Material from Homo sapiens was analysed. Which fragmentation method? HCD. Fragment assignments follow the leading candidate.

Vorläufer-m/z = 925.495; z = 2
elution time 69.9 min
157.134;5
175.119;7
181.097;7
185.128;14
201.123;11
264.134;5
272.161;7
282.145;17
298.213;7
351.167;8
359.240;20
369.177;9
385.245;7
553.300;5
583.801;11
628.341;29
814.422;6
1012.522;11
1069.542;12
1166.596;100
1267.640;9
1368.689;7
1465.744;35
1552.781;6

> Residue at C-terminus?
Arginine [R].

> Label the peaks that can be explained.
- y11, 1166.596
- y14, 1465.744
- y6, 628.341
- y3, 359.240
- b2, 185.128
- y10, 1069.542
- y9, 1012.522
- int IS, 201.123
- y11++, 583.801
- y12, 1267.640
- b3, 298.213
- y1, 175.119
- int AIS, 272.161
- b4, 385.245
- y13, 1368.689
- y15, 1552.781
- y7, 814.422
- a2, 157.134

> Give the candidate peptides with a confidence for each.
LAISPTTPGPTWPGDALR
Confidence: firm